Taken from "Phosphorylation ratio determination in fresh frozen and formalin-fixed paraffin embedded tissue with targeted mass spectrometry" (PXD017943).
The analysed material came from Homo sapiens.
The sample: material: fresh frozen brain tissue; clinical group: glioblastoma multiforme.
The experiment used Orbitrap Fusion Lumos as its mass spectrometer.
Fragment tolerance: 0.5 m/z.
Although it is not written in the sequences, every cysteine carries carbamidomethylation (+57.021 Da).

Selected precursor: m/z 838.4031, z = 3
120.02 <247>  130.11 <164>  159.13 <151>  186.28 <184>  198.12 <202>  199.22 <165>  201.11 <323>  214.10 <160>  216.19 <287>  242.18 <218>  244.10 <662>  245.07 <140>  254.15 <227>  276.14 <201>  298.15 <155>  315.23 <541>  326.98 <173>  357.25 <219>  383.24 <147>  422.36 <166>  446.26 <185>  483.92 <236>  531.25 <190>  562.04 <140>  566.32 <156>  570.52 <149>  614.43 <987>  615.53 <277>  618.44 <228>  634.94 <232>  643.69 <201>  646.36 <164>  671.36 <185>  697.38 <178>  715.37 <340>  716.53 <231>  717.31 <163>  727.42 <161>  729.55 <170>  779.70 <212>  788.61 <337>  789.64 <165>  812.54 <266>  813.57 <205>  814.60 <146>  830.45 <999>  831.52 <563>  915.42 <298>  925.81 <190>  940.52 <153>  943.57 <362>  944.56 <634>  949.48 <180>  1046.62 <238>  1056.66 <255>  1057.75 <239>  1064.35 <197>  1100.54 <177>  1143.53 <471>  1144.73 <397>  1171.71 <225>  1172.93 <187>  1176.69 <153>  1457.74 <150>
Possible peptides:
1. GWAPPGPS(ph)PSSGALDLLDTPAGLEK [0.55]
2. GWAPPGPSPS(ph)SGALDLLDTPAGLEK [0.25]
3. GWAPPGPSPSS(ph)GALDLLDTPAGLEK [0.20]
Neutral mass: 2512.187 Da
Annotated peaks, assuming the first: 130.11: y1-NH3+; 159.13: imm W; 216.19: a2+; 244.10: b2+; 276.14: y2+; 315.23: b3+; 446.26: y4+; 566.32: b6+; 614.43: y6+; 715.37: y7+; 729.55: b15++; 830.45: y8+; 831.52: y8+ M+1; 925.81: y19-H3PO4++ or y18++; 943.57: y9+; 1056.66: y10+; 1171.71: y11+; 1457.74: b15+